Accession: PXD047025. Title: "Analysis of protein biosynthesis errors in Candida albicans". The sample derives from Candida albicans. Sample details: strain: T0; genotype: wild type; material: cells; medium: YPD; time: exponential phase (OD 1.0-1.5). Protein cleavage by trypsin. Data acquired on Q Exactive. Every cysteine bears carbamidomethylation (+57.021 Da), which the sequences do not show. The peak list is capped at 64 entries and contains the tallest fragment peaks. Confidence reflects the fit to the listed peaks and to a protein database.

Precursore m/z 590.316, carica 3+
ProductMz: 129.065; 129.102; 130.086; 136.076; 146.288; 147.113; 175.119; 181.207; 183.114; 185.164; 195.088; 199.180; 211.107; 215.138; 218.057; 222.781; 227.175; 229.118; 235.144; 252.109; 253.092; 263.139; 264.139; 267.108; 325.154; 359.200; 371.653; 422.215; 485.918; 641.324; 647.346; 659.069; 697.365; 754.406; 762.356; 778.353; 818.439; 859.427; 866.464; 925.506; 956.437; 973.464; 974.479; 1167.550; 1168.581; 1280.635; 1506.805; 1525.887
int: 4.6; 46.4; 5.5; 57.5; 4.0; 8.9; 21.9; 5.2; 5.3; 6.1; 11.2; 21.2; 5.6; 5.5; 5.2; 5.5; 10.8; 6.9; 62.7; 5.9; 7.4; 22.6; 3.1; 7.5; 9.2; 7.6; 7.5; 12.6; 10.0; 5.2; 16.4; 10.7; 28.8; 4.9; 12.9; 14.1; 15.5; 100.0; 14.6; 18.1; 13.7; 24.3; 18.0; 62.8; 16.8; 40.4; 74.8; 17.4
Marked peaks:
y(1): 175.119
y(5): 647.346
y(7): 859.427
y(8): 973.464
y(10): 1167.550
y(11): 1280.635
y(12) 2+: 697.365
y(13): 1506.805
b(2): 263.139
y(8)-NH3: 956.437
a(2): 235.144
int GH: 195.088
int II-CO: 199.180
int II: 227.175
int HN: 252.109
int IGHN: 422.215
Imm-Y: 136.076
Sequence: YVIIIGHNPDENKTR (99%)
Mods: none; Elemental formula: C78H125N23O24; Monoisotopic mass: 1767.9268 Da; Share of listed intensity explained: 65%; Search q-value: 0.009; Protein: Large ribosomal subunit protein uL2 (RPL2, A0A1D8PF08); Neutral mass: 1767.926 Da; Order taken from the database: Y1-V2, G6-H7, P9-D10, E11-T14